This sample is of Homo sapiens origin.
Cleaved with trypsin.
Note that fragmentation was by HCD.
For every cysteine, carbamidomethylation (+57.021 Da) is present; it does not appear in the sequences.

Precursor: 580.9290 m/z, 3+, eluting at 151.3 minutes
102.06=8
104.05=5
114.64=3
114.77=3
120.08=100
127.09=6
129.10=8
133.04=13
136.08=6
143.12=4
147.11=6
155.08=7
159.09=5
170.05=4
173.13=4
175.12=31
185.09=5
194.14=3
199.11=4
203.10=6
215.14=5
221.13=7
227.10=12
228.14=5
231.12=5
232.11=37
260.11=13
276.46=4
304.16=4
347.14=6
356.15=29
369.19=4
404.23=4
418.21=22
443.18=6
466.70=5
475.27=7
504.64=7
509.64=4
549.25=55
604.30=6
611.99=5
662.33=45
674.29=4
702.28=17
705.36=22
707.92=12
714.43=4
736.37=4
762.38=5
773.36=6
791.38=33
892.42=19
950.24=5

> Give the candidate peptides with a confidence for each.
CVSPEEFTEIMNQ[Deamidated]R - 0.98

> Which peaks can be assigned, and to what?
y(1) 175.12 | y(2) 304.16 | y(3) 418.21 | y(4) 549.25 | y(5) 662.33 | y(6) 791.38 | y(7) 892.42 | b(2) 260.11 | b(3) 347.14 | b(6) 702.28 | y(6)-H2O 773.36 | a(1) 133.04 | a(2) 232.11 | a(6) 674.29 | int(SP) 185.09 | int(PE-CO) 199.11 | int(PE) 227.10 | int(PEE) 356.15 | int(SPEE) 443.18 | imm(E) 102.06 | imm(M) 104.05 | imm(F) 120.08